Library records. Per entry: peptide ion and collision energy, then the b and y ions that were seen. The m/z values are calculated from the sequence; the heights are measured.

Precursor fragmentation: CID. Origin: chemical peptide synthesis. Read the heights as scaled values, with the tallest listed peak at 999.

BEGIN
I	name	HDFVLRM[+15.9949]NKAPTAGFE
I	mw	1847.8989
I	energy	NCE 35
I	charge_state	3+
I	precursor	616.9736
#m/z;Intensity;Annotation
253.093;258;b2
295.129;129;y2
384.711;32;b6++
400.162;64;b3
423.187;64;y4
499.230;97;b4
515.250;64;b8++
524.235;64;y5
541.253;97;y10++
579.298;161;b9++
621.288;129;y6
675.845;97;y12++
692.325;97;y7
713.867;64;b12++
725.380;193;y13++
749.385;290;b13++
768.415;129;b6
777.896;354;b14++
798.914;999;y14++
820.420;64;y8
851.430;806;b15++
856.427;935;y15++
END

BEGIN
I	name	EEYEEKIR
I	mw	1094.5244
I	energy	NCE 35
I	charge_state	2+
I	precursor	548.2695
#m/z;Intensity;Annotation
175.119;70;y1
259.092;240;b2
273.174;10;y4++
288.203;100;y2
337.695;60;y5++
416.298;529;y3
419.227;999;y6++
422.156;160;b3
461.214;30;b7++
483.748;290;y7++
674.383;509;y5
680.241;60;b5
837.446;699;y6
921.420;20;b7
966.489;70;y7
END

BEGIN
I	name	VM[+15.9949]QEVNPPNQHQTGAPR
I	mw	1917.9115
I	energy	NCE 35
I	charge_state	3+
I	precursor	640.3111
#m/z;Intensity;Annotation
247.111;50;b2
272.172;10;y2
375.170;20;b3
501.278;20;y5
504.212;70;b4
504.752;20;y9++
553.279;70;y10++
601.805;999;y11++
603.281;110;b5
629.337;30;y6
658.826;150;y12++
708.361;110;y13++
717.324;110;b6
766.395;10;y7
772.882;150;y14++
836.911;539;y15++
910.429;10;y16++
1202.603;20;y11
END

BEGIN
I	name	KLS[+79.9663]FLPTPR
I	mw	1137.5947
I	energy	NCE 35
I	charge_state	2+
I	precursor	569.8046
#m/z;Intensity;Annotation
175.119;50;y1
242.186;260;b2
272.172;170;y2
373.219;40;y3
409.185;40;b3
470.272;999;y4
505.757;40;y8++
556.253;10;b4
583.356;270;y5
669.337;260;b5
730.425;480;y6
867.438;100;b7
897.423;180;y7
1010.507;80;y8
END

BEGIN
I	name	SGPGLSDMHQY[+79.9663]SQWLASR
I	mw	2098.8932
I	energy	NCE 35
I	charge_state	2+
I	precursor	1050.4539
#m/z;Intensity;Annotation
333.188;60;y3
412.219;40;b5
446.272;120;y4
505.722;10;b10++
609.769;10;y9++
614.278;90;b7
632.352;190;y5
670.753;60;b12++
678.298;50;y10++
743.818;120;y11++
745.319;30;b8
760.410;70;y6
801.332;50;y12++
827.821;20;b14++
844.848;180;y13++
847.442;220;y7
882.377;220;b9
884.363;20;b15++
901.390;110;y14++
919.882;40;b16++
929.901;300;y15++
963.398;20;b17++
978.427;999;y16++
1006.938;160;y17++
1010.436;529;b10
1090.472;280;y8
1218.530;80;y9
1253.466;120;b11
1340.498;40;b12
1355.589;350;y10
1468.556;140;b13
1486.630;460;y11
1601.657;130;y12
1654.636;150;b14
1688.689;170;y13
1767.720;140;b15
1838.757;60;b16
1858.794;50;y15
1925.789;30;b17
END

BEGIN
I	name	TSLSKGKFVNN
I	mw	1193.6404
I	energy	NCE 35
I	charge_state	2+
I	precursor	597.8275
#m/z;Intensity;Annotation
189.087;91;b2
247.104;272;y2
302.171;23;b3
346.172;68;y3
389.203;204;b4
403.730;91;y7++
447.246;227;y8++
474.779;114;b9++
493.241;159;y4
503.788;726;y9++
517.298;182;b5
531.801;340;b10++
547.304;159;y10++
574.320;91;b6
621.336;68;y5
678.357;999;y6
702.414;227;b7
806.452;386;y7
849.483;136;b8
893.484;522;y8
948.551;545;b9
1006.568;91;y9
1062.594;68;b10
END